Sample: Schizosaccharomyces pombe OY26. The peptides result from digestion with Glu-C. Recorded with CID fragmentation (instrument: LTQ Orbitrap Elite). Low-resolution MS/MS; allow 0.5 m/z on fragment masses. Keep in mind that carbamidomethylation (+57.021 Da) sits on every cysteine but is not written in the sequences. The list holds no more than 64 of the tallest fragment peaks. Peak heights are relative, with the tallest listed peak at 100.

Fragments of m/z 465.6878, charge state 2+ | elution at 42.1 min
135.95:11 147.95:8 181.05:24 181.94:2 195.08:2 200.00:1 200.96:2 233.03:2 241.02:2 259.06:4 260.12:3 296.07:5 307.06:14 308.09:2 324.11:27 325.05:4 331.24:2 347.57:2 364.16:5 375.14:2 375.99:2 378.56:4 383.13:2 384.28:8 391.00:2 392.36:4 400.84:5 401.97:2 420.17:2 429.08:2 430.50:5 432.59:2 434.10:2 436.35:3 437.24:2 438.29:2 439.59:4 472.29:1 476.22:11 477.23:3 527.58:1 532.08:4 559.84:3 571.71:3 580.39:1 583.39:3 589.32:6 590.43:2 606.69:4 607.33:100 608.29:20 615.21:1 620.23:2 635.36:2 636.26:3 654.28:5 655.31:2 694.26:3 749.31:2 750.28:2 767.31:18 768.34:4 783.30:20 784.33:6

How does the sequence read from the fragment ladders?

Precursor m/z 465.6878, charge 2+, neutral mass 929.361 Da.

y ladder, read from the C-terminal end, beginning with water plus a proton (19.018):
y1 147.95: +128.93 = E
y? 476.22: +328.27 = an open gap
y? 607.33: +131.11 = M
y? 767.31: +159.98 = C(+57.02)
End of the y ladder to MH+: 163.06 = Y

The b series goes from the N-terminus, and its starting value is a proton (1.007):
b2 324.11: +323.10 = a gap consistent with C(+57.02) + Y, or H + W
b4 583.39: +259.28 = a gap consistent with C(+57.02) + V, or K/Q + M
b5 654.28: +70.89 = A
b6 783.30: +129.02 = E
Remainder from the last b ion to MH+ minus water: 129.06 = E

Given the precursor mass, the b ion at 583.39 and the y ion at 476.22 break bonds that are 128.23 apart: K/Q

The peptide that matches is YCMKAEE, with a calculated mass of 929.362 Da. The masses do not tell K from Q, so that choice is not read from the ladders.

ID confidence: very strong, 99%
Marked peaks: 147.95 is y1, 476.22 is y4, 607.33 is y5, 767.31 is y6, 384.28 is y6^2, 324.11 is b2, 583.39 is b4, 654.28 is b5, 783.30 is b6, 259.06 is y2-H2O, 589.32 is y5-H2O, 749.31 is y6-H2O, 307.06 is b2-NH3, 636.26 is b5-H2O, 296.07 is a2, 477.23 is y4+i, 590.43 is y5-H2O+i, 608.29 is y5+i, 655.31 is b5+i, 768.34 is y6+i, 784.33 is b6+i